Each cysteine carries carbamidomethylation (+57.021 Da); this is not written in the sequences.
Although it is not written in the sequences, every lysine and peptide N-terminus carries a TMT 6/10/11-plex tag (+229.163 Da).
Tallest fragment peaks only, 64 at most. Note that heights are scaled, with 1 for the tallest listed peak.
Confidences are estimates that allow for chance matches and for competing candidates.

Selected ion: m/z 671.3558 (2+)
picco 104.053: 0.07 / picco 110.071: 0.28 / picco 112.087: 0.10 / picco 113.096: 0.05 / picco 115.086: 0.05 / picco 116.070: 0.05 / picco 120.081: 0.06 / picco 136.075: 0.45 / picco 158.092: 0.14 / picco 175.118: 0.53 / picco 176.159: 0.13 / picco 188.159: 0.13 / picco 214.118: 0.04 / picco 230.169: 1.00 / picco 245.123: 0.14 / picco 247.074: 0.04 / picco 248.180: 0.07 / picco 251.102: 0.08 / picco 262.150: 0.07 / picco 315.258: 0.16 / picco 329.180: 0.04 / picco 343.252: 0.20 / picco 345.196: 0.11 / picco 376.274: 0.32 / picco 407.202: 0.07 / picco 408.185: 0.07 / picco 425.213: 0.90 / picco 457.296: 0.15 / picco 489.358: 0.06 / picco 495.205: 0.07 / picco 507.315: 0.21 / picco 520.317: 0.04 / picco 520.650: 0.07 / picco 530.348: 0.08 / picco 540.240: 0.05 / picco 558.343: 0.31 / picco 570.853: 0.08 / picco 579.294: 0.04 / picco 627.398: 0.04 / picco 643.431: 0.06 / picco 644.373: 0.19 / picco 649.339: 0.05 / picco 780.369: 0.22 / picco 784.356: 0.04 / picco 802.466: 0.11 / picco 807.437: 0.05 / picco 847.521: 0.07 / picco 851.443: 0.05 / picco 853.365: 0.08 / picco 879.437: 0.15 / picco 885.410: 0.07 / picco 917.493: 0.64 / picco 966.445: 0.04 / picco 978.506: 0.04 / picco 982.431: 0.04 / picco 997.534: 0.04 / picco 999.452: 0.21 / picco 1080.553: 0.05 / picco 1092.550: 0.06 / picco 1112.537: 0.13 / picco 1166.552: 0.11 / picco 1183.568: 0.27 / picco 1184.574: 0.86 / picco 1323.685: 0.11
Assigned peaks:
- 230.169: whole tag
- 425.213: y3
- 917.493: b6
- 175.118: y1
- 136.075: imm(Y)
- 558.343: b3
- 999.452: y8
- 343.252: b1
- 315.258: a1
- 457.296: b2
- 158.092: y1-NH3
- 245.123: y2-NH3
- 802.466: b5
- 112.087: imm(R-NH3)
- 251.102: internal YS
- 530.348: a3
- 262.150: y2
- 885.410: y7
- 104.053: imm(M)
- 408.185: y3-NH3
- 407.202: y3-H2O
- 1080.553: b7
- 540.240: y4
- 247.074: internal MD
- 329.180: internal NTI
- 784.356: y6
- 982.431: y8-NH3
Possible identities:
#1 LNTIMDYSR | confident
Modified residues: only the fixed ones
Chemical formula: C55[13C]4H97N14[15N]O18S
Precursor mass error: +0.7 ppm
Share of listed intensity explained: 56%
Backbone bonds with an ion: 7 of 8
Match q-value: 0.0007
Measured neutral mass: 1340.697 Da

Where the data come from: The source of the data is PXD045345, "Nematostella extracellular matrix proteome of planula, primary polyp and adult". Source species: Nematostella vectensis. Conditions of this sample: material: decellularized mesoglea (extracellular matrix). Proteins were proteolysed with trypsin. Instrument used: Q Exactive.